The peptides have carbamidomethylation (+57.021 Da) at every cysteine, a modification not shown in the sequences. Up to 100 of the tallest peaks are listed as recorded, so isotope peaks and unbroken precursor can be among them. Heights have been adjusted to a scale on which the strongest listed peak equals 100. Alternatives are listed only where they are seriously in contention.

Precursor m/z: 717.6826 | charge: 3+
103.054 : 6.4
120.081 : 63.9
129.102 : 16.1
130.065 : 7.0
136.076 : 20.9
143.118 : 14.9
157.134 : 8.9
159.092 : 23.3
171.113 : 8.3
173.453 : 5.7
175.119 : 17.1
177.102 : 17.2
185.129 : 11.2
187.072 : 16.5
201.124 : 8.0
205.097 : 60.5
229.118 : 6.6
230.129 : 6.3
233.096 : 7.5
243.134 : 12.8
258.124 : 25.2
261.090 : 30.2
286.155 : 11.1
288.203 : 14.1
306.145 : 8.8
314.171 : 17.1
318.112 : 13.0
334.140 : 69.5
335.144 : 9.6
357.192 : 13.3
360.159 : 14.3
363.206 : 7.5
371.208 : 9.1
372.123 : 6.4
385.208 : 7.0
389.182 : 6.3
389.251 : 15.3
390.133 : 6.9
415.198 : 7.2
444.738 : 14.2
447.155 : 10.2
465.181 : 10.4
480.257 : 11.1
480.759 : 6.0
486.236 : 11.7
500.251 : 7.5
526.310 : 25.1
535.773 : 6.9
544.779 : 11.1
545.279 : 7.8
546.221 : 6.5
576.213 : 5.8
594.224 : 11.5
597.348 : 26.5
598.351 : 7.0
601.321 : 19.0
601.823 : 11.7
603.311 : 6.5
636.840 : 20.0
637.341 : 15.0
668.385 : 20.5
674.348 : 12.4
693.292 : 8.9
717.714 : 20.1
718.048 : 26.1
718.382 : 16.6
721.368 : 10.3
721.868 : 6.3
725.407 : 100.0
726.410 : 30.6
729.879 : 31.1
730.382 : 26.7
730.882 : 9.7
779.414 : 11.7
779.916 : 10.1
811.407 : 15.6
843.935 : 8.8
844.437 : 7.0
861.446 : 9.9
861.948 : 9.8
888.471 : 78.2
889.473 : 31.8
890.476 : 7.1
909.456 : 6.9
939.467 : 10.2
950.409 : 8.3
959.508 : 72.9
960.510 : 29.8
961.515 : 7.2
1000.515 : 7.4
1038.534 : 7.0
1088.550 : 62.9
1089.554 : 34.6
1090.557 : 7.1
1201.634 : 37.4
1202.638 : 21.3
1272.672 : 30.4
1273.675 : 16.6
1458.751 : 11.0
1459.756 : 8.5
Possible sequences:
* FGEMEVWALEAYGAAHTLR	high
Monoisotopic mass: 2150.0255 Da
Mass error: +0.2 ppm
Share of listed intensity explained: 88%
Cleavages seen: 17 of 18
Order not fixed by the main ion series: F1-G2
Fragment annotation:
- 725.407: y7
- 888.471: y8
- 959.508: y9
- 334.140: b3
- 120.081: Imm-F
- 1088.550: y10
- 205.097: b2
- 1201.634: y11
- 1089.554: y10 iso1
- 889.473: y8 iso1
- 729.879: y13^2
- 726.410: y7 iso1
- 1272.672: y12
- 261.090: int EM
- 960.510: y9 iso1
- 730.382: y13^2 iso1
- 597.348: y5
- 258.124: int WA
- 526.310: y4
- 159.092: Imm-W
- 1202.638: y11 iso1
- 136.076: Imm-Y
- 668.385: y6
- 636.840: y12^2
- 601.321: y11^2
- 177.102: a2
- 175.119: y1
- 314.171: int ALE
- 1273.675: y12 iso1
- 187.072: int GE
- 389.251: y3
- 637.341: y12^2 iso1
- 360.159: int MEV
- 444.738: y8^2
- 288.203: y2
- 357.192: int VWA
- 318.112: int GEM
- 243.134: int LE
- 779.414: y14^2
- 601.823: y11^2 iso1
- 486.236: int EVWA
- 594.224: b5
- 185.129: int AL
- 480.257: y9^2
- 544.779: y10^2
- 286.155: int VW
- 1458.751: y13
- 465.181: b4
- 721.368: y13-NH3^2
- 447.155: int GEME
- 779.916: y14^2 iso1
- 730.882: y13^2 iso2
- 335.144: b3 iso1
- 371.208: int WAL
- 157.134: int AL-CO
- 693.292: b6
- 306.145: a3
- 843.935: y15^2
- 1459.756: y13 iso1
- 950.409: b8
- 201.124: int EV-CO
- 545.279: y10^2 iso1
- 363.206: y7^2
- 233.096: int EM-CO
- 500.251: int WALE
- 415.198: int EVW
- 961.515: y9 iso2
- 1090.557: y10 iso2
- 890.476: y8 iso2
- 385.208: int ALEA
- 598.351: y5 iso1
- 844.437: y15^2 iso1
- 909.456: y16^2
- 390.133: int EME
- 535.773: y10-H2O^2
- 229.118: int EV
- 372.123: int EME-H2O
- 230.129: int WA-CO
- 721.868: y13-NH3^2 iso1
- 480.759: y9^2 iso1
- 576.213: b5-H2O

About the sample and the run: Species in the dataset: Sulfurospirillum multivorans and Sulfurospirillum cavolei NBRC 109482. Sample conditions: material: cells; extract: crude extract, short SDS gel cleanup. Proteins were proteolysed with trypsin. Tandem mass spectra were obtained on Orbitrap Fusion by means of HCD fragmentation.